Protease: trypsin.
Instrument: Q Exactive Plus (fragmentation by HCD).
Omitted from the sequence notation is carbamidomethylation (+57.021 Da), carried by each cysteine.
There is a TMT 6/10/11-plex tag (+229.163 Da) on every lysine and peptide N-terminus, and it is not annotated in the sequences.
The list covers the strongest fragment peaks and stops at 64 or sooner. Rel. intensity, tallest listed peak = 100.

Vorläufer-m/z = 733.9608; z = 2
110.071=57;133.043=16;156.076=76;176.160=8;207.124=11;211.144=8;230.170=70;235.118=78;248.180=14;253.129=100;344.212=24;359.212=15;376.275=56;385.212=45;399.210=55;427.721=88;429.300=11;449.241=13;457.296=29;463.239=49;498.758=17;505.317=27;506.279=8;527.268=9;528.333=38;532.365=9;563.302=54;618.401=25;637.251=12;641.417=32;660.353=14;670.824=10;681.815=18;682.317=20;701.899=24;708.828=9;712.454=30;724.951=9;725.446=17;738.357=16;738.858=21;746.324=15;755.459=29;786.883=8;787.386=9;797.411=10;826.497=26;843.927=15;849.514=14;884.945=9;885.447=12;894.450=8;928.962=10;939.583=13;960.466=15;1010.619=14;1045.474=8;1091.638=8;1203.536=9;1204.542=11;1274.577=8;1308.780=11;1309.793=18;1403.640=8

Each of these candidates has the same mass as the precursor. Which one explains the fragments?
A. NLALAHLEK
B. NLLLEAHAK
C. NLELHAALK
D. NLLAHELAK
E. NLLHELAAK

A
Matches among the b and y ions: 14 for A, 5 for B, 5 for C, 7 for D and 5 for E.

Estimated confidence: almost certain, 99%
Interpreted peaks:
immonium H	110.071
tag ion	230.170
b1	344.212
y1	376.275
a2	429.300
b2	457.296
y2	505.317
b3	528.333
y3	618.401
b4	641.417
b5	712.454
precursor-H2O++	724.951
precursor-NH3++	725.446
y4	755.459
y5	826.497
b6	849.514
y6	939.583
y7	1010.619
b8	1091.638